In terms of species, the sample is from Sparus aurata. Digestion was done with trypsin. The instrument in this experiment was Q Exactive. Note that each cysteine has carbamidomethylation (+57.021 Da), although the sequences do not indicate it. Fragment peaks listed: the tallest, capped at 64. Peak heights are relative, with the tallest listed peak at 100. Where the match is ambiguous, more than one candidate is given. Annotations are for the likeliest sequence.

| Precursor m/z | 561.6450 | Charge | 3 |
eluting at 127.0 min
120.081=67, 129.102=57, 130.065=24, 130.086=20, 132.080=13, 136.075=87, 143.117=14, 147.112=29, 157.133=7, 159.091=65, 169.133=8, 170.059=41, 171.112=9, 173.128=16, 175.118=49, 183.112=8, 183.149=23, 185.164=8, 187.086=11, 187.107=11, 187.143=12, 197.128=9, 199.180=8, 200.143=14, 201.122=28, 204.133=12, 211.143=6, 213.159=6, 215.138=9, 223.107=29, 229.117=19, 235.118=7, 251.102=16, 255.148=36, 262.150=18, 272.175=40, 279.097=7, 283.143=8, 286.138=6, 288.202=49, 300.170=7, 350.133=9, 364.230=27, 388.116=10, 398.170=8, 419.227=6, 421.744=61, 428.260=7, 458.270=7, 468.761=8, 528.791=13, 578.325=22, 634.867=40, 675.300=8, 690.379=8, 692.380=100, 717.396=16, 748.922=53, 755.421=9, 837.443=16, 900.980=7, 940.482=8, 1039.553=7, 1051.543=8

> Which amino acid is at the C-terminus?
Arginine, written R.

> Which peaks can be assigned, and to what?
- 175.118: y1+ +R
- 458.270: y4+ +PSV
- 364.230: y6++ +RL
- 421.744: y7++ +D
- 528.791: y9++ +VD
- 578.325: y10++ +V
- 634.867: y11++ +I
- 692.380: y12++ +D
- 748.922: y13++ +L
- 300.170: b2+ +WL
- 940.482: y8-NH3+
- 1039.553: y9-NH3+
- 272.175: a2+
- 159.091: W immonium

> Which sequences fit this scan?
WLDIVVDDRLPSVR
Confidence: 99%

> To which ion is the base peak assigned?
That peak, m/z 692.380, is y12++: the last 12 residues (DIVVDDRLPSVR), charge 2+.